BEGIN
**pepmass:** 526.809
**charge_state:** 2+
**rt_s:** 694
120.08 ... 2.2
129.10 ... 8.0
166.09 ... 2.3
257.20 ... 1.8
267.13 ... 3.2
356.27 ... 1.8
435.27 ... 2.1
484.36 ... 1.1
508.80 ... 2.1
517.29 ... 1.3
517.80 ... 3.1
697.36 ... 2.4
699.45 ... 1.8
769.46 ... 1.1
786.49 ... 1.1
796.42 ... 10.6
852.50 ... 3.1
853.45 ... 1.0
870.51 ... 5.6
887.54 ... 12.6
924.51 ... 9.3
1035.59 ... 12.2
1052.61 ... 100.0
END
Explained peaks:
| m/z | ion |
|---|---|
| 166.09 | y1 +F |
| 267.13 | y2 +T |
| 697.36 | y6 |
| 796.42 | y7 +V |
| 924.51 | y8 +K |
| 257.20 | b2 +KK |
| 356.27 | b3 +V |
| 484.36 | b4 +K |
| 699.45 | b6 +SQ |
| 786.49 | b7 +S |
| 887.54 | b8 +T |
| 769.46 | b7-17 |
| 870.51 | b8-17 |
| 435.27 | b8-18^2+ |
| 517.80 | precursor-18^2+ |
| 1052.61 | precursor |
| 120.08 | immonium F |
Possible identities:
#1 KKVKSQSTF - 0.99
Modified residues: none
Chemical formula: C47H81N13O14
Calculated monoisotopic mass: 1051.6026 Da
Share of listed intensity explained: 85%
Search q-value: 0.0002
Protein match: Chromodomain-helicase-DNA-binding protein 8 (CHD8, Q9HCK8)
Location: 1536-1544
Species: Homo sapiens
Order taken from the database: S5-Q6

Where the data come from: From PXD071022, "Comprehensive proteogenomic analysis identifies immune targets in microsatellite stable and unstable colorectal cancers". The sample under study is from Homo sapiens. These are peptides measured without any protease digest. MS instrument: Orbitrap Ascend.